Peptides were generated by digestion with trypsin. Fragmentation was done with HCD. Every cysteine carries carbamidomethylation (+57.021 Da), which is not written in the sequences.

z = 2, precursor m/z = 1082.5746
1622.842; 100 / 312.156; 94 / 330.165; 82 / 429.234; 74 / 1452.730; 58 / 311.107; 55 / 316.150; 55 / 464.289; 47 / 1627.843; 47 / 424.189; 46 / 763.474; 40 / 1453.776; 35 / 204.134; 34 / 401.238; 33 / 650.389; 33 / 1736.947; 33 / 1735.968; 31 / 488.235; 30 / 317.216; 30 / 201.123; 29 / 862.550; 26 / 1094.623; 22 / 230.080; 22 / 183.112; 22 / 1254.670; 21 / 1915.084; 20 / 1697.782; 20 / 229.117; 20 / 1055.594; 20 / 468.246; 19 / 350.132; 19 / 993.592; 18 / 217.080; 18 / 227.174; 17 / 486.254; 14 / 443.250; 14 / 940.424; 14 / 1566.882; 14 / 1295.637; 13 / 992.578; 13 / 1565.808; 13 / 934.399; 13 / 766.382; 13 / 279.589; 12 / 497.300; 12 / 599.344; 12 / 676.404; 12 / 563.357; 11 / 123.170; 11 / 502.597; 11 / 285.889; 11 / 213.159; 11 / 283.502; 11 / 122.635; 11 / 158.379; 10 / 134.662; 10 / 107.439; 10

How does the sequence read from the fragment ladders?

The precursor ion (m/z 1082.5746, charge 2+) has a neutral mass of 2163.135 Da.

With water plus a proton (19.018) as the starting point, the y ladder from the C-terminus reads:
y2 204.134: +185.116 = a gap that fits G + K (order open)
y3 317.216: +113.082 = L/I
y4 464.289: +147.073 = F
y5 563.357: +99.068 = V
y6 650.389: +87.032 = S
y7 763.474: +113.085 = L/I
y8 862.550: +99.076 = V
y9 993.592: +131.042 = M
y10 1094.623: +101.031 = T
y(n) 1452.730: +358.107 = a gap (residues unknown)
y(n) 1565.808: +113.078 = L/I
y(n) 1622.842: +57.034 = G
Remainder from the last y ion to MH+: 541.30 = a gap (residues unknown)

The b ions, taken from the N-terminus, build up from a proton (1.007):
b2 201.123: +200.116 = a gap that fits L/I + S, or T + V (order open)
b3 330.165: +129.042 = E
b4 429.234: +99.069 = V
b6 599.344: +170.110 = a gap that fits A + V, or G + L/I (order open)

Across the two ladders, b 429.234 to the complement of y 1622.842: 113.07 = L/I

Together the steps give <200.116>EVLGL<358.107>TMVLSVFL<185.116>, with each open stretch written as its mass. Read L as L or I.

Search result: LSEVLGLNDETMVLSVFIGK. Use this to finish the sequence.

LS weighs 200.116, for the gap of 200.116.
NDE weighs 358.112, for the gap of 358.107.
GK weighs 185.116, for the gap of 185.116.
Total: 2163.150 Da calculated, 2163.135 Da from the precursor.

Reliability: highly likely, 90%
Interpreted peaks:
* 183.112 = b2-H2O
* 201.123 = b2
* 204.134 = y2
* 213.159 = int VL
* 217.080 = int SE
* 229.117 = int EV
* 312.156 = b3-H2O
* 316.150 = int SEV
* 317.216 = y3
* 330.165 = b3
* 401.238 = a4
* 429.234 = b4
* 464.289 = y4
* 563.357 = y5
* 599.344 = b6
* 650.389 = y6
* 763.474 = y7
* 862.550 = y8
* 993.592 = y9
* 1094.623 = y10
* 1452.730 = y13
* 1565.808 = y14
* 1622.842 = y15